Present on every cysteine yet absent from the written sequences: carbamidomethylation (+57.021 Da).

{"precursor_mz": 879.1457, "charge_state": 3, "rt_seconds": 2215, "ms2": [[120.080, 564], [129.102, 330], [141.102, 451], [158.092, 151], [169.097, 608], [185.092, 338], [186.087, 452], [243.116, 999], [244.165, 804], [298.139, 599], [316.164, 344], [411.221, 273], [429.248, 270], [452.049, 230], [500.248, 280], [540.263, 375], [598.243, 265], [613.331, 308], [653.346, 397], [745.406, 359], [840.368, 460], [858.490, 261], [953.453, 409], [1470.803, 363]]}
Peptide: NADPAELELIVPSPAFILTAESLPK
Confidence: 90%
Next best: none
Molecular formula: C121H195N27O38 | Precursor mass error: -0.1 ppm | Backbone bonds with an ion: 8 of 24 | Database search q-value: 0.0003 | Source protein: Collagen alpha-3(VI) chain (COL6A3, A0A5F5PTP6) | Organism: Equus caballus | Residues the ladder does not order: N1-A2, D3-E6, L7-E8, I10-V11, P12-I17, T19-L23, P24-K25
Annotation: 120.080 [imm(F)]; 129.102 [y1-H2O]; 141.102 [int(PA-CO)]; 158.092 [a2]; 169.097 [int(PA)]; 185.092 [int(PS)]; 186.087 [b2]; 244.165 [y2]; 298.139 [int(PAE)]; 316.164 [int(PAF)]; 411.221 [int(PAEL)]; 429.248 [int(PAFI)]; 500.248 [int(PSPAF)]; 540.263 [int(PAELE)]; 598.243 [b6]; 613.331 [int(PSPAFI)]; 653.346 [int(PAELEL)]; 745.406 [y7]; 840.368 [b8]; 858.490 [y8]; 953.453 [b9]; 1470.803 [y14]

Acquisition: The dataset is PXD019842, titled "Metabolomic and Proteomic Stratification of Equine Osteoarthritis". The sample is from Equus caballus. The sample: material: synovial fluid; extract: ProteoMiner depleted. Proteins were subjected to digestion with trypsin. The experiment used Q Exactive as its mass spectrometer.